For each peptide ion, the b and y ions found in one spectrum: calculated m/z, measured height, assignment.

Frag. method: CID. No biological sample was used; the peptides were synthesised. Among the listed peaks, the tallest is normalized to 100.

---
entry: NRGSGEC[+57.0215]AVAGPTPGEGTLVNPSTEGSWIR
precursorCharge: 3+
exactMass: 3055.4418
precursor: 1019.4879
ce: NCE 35
mass_to_charge: [301.138, 374.193, 416.672, 424.717, 466.206, 468.233, 472.226, 474.282, 501.725, 516.759, 530.235, 561.314, 573.781, 578.762, 601.269, 618.336, 623.315, 629.286, 677.812, 679.857, 706.323, 730.381, 747.378, 761.299, 770.844, 799.355, 823.413, 832.337, 848.426, 849.879, 851.923, 900.450, 906.421, 931.405, 935.458, 950.974, 955.955, 999.500, 1002.442, 1028.011, 1032.511, 1059.464, 1061.503, 1063.529, 1105.019, 1113.063, 1146.554, 1148.582, 1155.543, 1156.516, 1220.064, 1228.597, 1245.622, 1248.575, 1257.564, 1292.091, 1293.119, 1321.629, 1354.617, 1358.706, 1385.130, 1393.656, 1411.638, 1441.672, 1459.754, 1471.707, 1516.775, 1540.681, 1597.702, 1698.750, 1702.839, 1799.892, 1811.834, 1910.902, 1997.993]
rel: [1, 1, 1, 3, 2, 2, 2, 2, 3, 7, 3, 3, 6, 4, 7, 16, 2, 7, 2, 2, 4, 3, 11, 8, 10, 4, 4, 17, 10, 14, 4, 94, 46, 50, 12, 8, 80, 29, 77, 3, 89, 21, 8, 53, 7, 6, 100, 10, 7, 4, 10, 9, 41, 7, 52, 6, 6, 3, 2, 9, 4, 3, 3, 9, 4, 3, 11, 4, 1, 1, 1, 11, 2, 3, 1]
ion: ["b6(2+)", "y6(2+)", "b8(2+)", "y7(2+)", "b9(2+)", "y8(2+)", "b5", "y3", "b10(2+)", "y9(2+)", "b11(2+)", "y4", "y10(2+)", "b12(2+)", "b6", "y5", "y11(2+)", "b13(2+)", "b14(2+)", "y12(2+)", "b15(2+)", "y13(2+)", "y6", "b7", "b16(2+)", "b17(2+)", "y15(2+)", "b8", "y7", "b18(2+)", "y16(2+)", "y17(2+)", "b19(2+)", "b9", "y8", "y18(2+)", "b20(2+)", "y19(2+)", "b10", "y20(2+)", "y9", "b11", "b22(2+)", "y21(2+)", "b23(2+)", "y22(2+)", "y10", "y23(2+)", "b24(2+)", "b12", "b25(2+)", "y24(2+)", "y11", "b26(2+)", "b13", "b27(2+)", "y25(2+)", "y26(2+)", "b14", "y12", "b28(2+)", "y28(2+)", "b15", "b29(2+)", "y13", "y29(2+)", "y14", "b16", "b17", "b18", "y16", "y17", "b19", "b20", "y19"]

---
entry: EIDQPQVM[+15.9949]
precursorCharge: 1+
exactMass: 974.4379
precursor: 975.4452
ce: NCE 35
mass_to_charge: [486.219, 490.233, 583.272, 618.292, 711.331, 733.319, 810.399, 846.403]
rel: [1, 100, 1, 7, 8, 6, 60, 1]
ion: ["b4", "y4", "b5", "y5", "b6", "y6", "b7", "y7"]

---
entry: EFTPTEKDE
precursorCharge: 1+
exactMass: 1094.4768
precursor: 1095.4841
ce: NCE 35
mass_to_charge: [391.182, 520.225, 621.273, 705.309, 718.325, 819.373, 833.404, 948.431, 966.441]
rel: [9, 6, 4, 10, 100, 27, 5, 40, 12]
ion: ["y3", "y4", "y5", "b6", "y6", "y7", "b7", "b8", "y8"]

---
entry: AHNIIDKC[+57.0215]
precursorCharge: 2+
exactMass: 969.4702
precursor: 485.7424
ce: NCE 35
mass_to_charge: [179.048, 209.103, 275.161, 307.143, 323.146, 422.170, 436.230, 450.224, 535.254, 549.314, 648.339, 664.341, 762.381, 792.436]
rel: [24, 68, 3, 15, 23, 28, 35, 42, 36, 26, 29, 35, 100, 31]
ion: ["y1", "b2", "b5(2+)", "y2", "b3", "y3", "b4", "y7(2+)", "y4", "b5", "y5", "b6", "y6", "b7"]

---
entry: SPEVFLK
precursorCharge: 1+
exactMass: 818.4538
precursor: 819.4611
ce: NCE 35
mass_to_charge: [260.197, 314.135, 407.265, 413.203, 506.334, 560.271, 635.376, 673.356, 732.429]
rel: [7, 26, 72, 41, 87, 100, 27, 95, 7]
ion: ["y2", "b3", "y3", "b4", "y4", "b5", "y5", "b6", "y6"]

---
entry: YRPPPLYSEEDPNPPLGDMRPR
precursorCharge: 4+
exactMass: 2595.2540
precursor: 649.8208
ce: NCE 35
mass_to_charge: [257.642, 280.160, 306.169, 320.172, 346.855, 362.711, 417.224, 444.242, 455.563, 471.253, 487.758, 519.779, 541.591, 552.280, 559.313, 570.602, 576.801, 616.801, 625.327, 674.340, 682.841, 722.841, 724.414, 747.362, 759.704, 779.862, 811.883, 855.399, 887.477, 933.457, 936.931, 974.509, 1019.481, 1347.622]
rel: [1, 5, 2, 8, 2, 3, 24, 12, 7, 2, 13, 16, 2, 21, 2, 17, 3, 20, 100, 32, 37, 2, 15, 43, 13, 6, 18, 27, 9, 1, 4, 2, 2, 3]
ion: ["b4(2+)", "y4(2+)", "b5(2+)", "b2", "y9(3+)", "b6(2+)", "b3", "b7(2+)", "y12(3+)", "y8(2+)", "b8(2+)", "y9(2+)", "y14(3+)", "b9(2+)", "y4", "y15(3+)", "y10(2+)", "b10(2+)", "y11(2+)", "y5", "y12(2+)", "b12(2+)", "b6", "y13(2+)", "y20(3+)", "b13(2+)", "y14(2+)", "y15(2+)", "b7", "b16(2+)", "y16(2+)", "b8", "b18(2+)", "b11"]

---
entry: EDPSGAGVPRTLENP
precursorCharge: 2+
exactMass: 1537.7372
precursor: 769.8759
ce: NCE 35
mass_to_charge: [230.114, 359.156, 486.183, 555.799, 557.220, 573.288, 590.801, 599.315, 614.242, 647.841, 655.323, 705.355, 712.344, 713.310, 729.389, 810.363, 826.442, 925.510, 966.464, 982.532, 1053.569, 1067.512, 1110.590, 1180.596, 1197.622, 1309.638, 1423.681]
rel: [1, 1, 2, 2, 13, 1, 15, 2, 5, 85, 9, 2, 95, 84, 5, 2, 100, 6, 2, 26, 4, 2, 6, 5, 2, 16, 2]
ion: ["y2", "y3", "b5", "y11(2+)", "b6", "y5", "b12(2+)", "y12(2+)", "b7", "y13(2+)", "b13(2+)", "y14(2+)", "b14(2+)", "b8", "y6", "b9", "y7", "y8", "b10", "y9", "y10", "b11", "y11", "b12", "y12", "b13", "b14"]

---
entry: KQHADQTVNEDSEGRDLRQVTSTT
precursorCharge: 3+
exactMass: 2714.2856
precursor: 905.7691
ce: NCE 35
mass_to_charge: [394.220, 465.257, 580.284, 617.331, 681.852, 708.342, 725.368, 782.882, 792.421, 809.390, 847.403, 848.388, 953.959, 1004.483, 1020.532, 1040.494, 1068.512, 1104.523, 1126.025, 1151.544, 1154.057, 1161.544, 1204.581, 1230.073, 1233.655, 1266.571, 1294.103, 1449.729, 1482.646]
rel: [2, 2, 9, 9, 1, 2, 53, 11, 2, 2, 4, 2, 10, 17, 2, 2, 42, 2, 43, 3, 3, 36, 1, 100, 3, 13, 5, 4, 2]
ion: ["b3", "b4", "b5", "y11(2+)", "y12(2+)", "b6", "y13(2+)", "y14(2+)", "y7", "b7", "y15(2+)", "b15(2+)", "y17(2+)", "y18(2+)", "y9", "b18(2+)", "y19(2+)", "b19(2+)", "y20(2+)", "b10", "b20(2+)", "y21(2+)", "b21(2+)", "y22(2+)", "y11", "b11", "y23(2+)", "y13", "b13"]

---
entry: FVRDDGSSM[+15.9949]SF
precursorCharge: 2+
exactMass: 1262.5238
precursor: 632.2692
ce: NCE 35
mass_to_charge: [247.144, 253.118, 400.154, 403.245, 432.696, 487.186, 506.214, 509.201, 518.272, 549.730, 558.735, 574.218, 690.321, 746.266, 777.353, 861.293, 864.385, 1011.420, 1017.394, 1098.452]
rel: [8, 47, 14, 15, 2, 18, 23, 14, 35, 100, 7, 7, 14, 5, 38, 10, 30, 94, 27, 13]
ion: ["b2", "y2", "y3", "b3", "b8(2+)", "y4", "b9(2+)", "y9(2+)", "b4", "b10(2+)", "y10(2+)", "y5", "b6", "y7", "b7", "y8", "b8", "b9", "y9", "b10"]

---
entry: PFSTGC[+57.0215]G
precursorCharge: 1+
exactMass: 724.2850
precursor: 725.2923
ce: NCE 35
mass_to_charge: [236.070, 245.128, 293.091, 332.160, 394.139, 433.208, 481.171, 490.230, 628.240, 650.260]
rel: [21, 24, 31, 30, 44, 39, 100, 28, 37, 87]
ion: ["y2", "b2", "y3", "b3", "y4", "b4", "y5", "b5", "y6", "b6"]

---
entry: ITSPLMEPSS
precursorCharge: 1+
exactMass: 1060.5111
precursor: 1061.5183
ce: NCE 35
mass_to_charge: [419.177, 512.308, 550.218, 643.348, 760.355, 772.391, 847.387, 869.444, 948.434, 956.476]
rel: [5, 6, 3, 10, 55, 100, 28, 7, 1, 50]
ion: ["y4", "b5", "y5", "b6", "y7", "b7", "y8", "b8", "y9", "b9"]